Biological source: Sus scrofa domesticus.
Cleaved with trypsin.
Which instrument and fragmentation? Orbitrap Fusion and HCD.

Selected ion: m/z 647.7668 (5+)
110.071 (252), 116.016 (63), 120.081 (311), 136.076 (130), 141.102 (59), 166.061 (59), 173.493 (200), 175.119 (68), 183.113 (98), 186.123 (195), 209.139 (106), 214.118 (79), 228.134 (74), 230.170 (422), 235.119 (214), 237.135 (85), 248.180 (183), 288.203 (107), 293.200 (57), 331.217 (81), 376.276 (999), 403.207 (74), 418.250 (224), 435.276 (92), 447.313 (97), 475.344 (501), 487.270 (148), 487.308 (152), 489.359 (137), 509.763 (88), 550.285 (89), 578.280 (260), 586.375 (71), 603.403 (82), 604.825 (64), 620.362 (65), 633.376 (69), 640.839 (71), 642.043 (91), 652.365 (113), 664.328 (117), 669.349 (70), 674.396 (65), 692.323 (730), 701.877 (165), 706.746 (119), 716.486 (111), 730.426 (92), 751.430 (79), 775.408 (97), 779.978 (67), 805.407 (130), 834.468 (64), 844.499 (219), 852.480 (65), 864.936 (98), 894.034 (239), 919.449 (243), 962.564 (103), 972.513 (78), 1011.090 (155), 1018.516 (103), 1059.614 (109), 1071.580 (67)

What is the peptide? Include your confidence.
(tmt)-TSC(cam)NLNVVPPHVEFLRPLTDLQVK(tmt)
Chance of being right: 0.99

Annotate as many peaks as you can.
{"immonium H": 110.07, "immonium F": 120.08, "int. NV-CO": 186.12, "int. HV-CO": 209.14, "int. NV": 214.12, "int. NL": 228.13, "cleaved tag": 230.17, "int. PH": 235.12, "int. HV": 237.14, "b1": 331.22, "y1": 376.28, "b2": 418.25, "y2": 475.34, "a3": 550.29, "b3": 578.28, "y3-NH3": 586.38, "y3": 603.40, "y14+++": 642.04, "a4": 664.33, "y15+++": 674.40, "b4": 692.32, "y16+++": 706.75, "y4": 716.49, "y11++": 779.98, "b5": 805.41, "y12++": 844.50, "y13++": 894.03, "b6": 919.45, "y14++": 962.56, "y15++": 1011.09, "b7": 1018.52, "y16++": 1059.61}

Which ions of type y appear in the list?
y1, y2, y3, y4, y11, y12, y13, y14, y15 and y16.

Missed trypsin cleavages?
Count: 0.